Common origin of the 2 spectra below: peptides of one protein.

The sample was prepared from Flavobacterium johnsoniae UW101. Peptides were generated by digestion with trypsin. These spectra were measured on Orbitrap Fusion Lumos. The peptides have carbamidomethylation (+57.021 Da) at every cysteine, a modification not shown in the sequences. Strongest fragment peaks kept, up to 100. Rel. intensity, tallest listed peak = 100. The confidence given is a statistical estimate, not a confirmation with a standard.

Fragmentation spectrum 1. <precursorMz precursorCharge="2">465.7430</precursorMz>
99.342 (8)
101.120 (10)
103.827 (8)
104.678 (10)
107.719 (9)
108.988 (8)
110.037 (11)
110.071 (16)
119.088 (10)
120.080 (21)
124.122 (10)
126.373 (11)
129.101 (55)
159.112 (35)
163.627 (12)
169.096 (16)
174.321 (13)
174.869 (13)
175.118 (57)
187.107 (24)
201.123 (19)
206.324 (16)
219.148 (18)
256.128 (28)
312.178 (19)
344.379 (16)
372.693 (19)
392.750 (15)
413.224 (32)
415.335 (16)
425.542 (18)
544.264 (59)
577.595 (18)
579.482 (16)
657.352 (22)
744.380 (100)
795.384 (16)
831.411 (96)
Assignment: VSSLMTHR
Probability correct: 99%
Interpreted peaks:
110.071 → imm(H)
159.112 → a2
169.096 → b2-H2O
175.118 → y1
187.107 → b2
201.123 → int(SL)
256.128 → b3-H2O
312.178 → y2
372.693 → y6^2
413.224 → y3
544.264 → y4
657.352 → y5
744.380 → y6
831.411 → y7

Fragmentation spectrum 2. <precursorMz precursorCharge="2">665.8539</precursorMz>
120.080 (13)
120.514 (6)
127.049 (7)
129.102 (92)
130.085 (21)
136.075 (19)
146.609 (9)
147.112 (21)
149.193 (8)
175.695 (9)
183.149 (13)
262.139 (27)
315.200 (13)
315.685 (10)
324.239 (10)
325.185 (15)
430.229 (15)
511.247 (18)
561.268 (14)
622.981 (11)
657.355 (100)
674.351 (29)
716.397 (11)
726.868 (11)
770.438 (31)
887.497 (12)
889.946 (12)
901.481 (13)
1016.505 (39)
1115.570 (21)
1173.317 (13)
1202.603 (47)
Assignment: KSVDMLPLNADK
Probability correct: 99%
Interpreted peaks:
129.102 → y1-H2O
130.085 → y1-NH3
147.112 → y1
262.139 → y2
315.200 → b3
325.185 → int(PLN)
430.229 → b4
511.247 → int(PLNAD)
561.268 → b5
657.355 → y6
674.351 → b6
770.438 → y7
901.481 → y8
1016.505 → y9
1115.570 → y10
1202.603 → y11

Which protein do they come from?
Hemolysin (Fjoh_0419, A5FMX1).

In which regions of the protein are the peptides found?
VSSLMTHR (194-201), KSVDMLPLNADK (202-213).

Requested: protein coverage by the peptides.
20/407 residues (5%).